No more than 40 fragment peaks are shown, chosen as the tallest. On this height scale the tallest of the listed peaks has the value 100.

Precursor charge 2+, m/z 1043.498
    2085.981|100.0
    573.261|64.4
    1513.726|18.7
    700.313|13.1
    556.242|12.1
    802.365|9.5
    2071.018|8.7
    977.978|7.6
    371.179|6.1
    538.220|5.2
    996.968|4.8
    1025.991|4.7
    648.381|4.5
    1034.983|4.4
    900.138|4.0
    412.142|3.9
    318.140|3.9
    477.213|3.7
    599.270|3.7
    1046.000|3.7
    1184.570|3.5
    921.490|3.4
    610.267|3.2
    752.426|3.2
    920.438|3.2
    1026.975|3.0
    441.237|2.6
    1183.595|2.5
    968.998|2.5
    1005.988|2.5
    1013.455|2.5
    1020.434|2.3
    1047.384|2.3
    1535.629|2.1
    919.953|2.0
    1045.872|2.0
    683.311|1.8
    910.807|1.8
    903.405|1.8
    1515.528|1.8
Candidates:
1. GLIVHQGTDDFTTQPTGNAGG (90%)
Modifications: none
Chemical formula: C88H136N26O33
Theoretical neutral mass: 2084.9763 Da
Cleavages seen: 7 of 20
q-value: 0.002
Precursor neutral mass: 2084.981 Da
Peptide ends: one end was not made by the enzyme
Residues the ladder does not order: G1-Q6, G7-D9, D10-F11, T13-Q14, P15-G17, N18-G20
Ions assigned:
y4: 318.140
y7: 573.261
y9: 802.365
y10: 903.405
b6: 648.381
b9: 921.490
b11: 1183.595
b14: 1513.726
b20(2+): 1005.988
y7-NH3: 556.242
y8-H2O: 683.311
b20-H2O(2+): 996.968
prec-NH3(2+): 1034.983
prec: 2085.981

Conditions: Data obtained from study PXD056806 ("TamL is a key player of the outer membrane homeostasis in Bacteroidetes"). Biological source: Flavobacterium johnsoniae. The sample: medium: CYE medium. The sample was digested using trypsin. Mass spectrometer used: timsTOF Pro.